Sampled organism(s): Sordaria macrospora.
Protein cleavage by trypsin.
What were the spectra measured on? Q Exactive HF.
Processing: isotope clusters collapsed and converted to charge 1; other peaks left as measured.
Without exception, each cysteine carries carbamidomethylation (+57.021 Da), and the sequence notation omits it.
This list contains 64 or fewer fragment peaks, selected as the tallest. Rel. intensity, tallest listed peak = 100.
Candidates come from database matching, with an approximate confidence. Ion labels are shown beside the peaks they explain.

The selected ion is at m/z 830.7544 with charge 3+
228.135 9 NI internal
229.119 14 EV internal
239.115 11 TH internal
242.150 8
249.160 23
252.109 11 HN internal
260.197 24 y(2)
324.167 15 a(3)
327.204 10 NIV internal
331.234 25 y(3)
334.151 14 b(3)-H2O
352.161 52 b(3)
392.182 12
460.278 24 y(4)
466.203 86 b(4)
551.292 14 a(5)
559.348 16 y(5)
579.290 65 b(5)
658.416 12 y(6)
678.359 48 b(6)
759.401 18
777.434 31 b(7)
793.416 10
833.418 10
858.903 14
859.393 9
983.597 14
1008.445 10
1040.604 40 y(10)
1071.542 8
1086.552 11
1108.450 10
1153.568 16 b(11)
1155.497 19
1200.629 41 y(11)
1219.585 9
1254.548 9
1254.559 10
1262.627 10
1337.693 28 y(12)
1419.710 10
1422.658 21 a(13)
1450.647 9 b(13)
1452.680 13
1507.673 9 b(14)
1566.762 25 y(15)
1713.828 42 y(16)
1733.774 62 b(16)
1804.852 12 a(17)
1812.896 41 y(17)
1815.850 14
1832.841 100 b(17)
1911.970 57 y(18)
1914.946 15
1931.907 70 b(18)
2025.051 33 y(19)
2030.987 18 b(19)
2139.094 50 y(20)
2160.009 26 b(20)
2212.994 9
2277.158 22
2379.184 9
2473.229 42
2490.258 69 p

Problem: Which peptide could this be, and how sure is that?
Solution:
1. [+42.0106]-ATHNIVVFGGDHCGPEVVVEAIK | firm, 99%

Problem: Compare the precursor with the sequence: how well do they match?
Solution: The calculated m/z comes out at 830.7530, for an error of +1.6 ppm.

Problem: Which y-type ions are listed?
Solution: y2, y3, y4, y5, y6, y10, y11, y12, y15, y16, y17, y18, y19 and y20.

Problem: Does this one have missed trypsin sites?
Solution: The peptide contains none.

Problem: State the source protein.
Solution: 3-isopropylmalate dehydrogenase (LEU1, Q6TWC4), residues 2 to 24.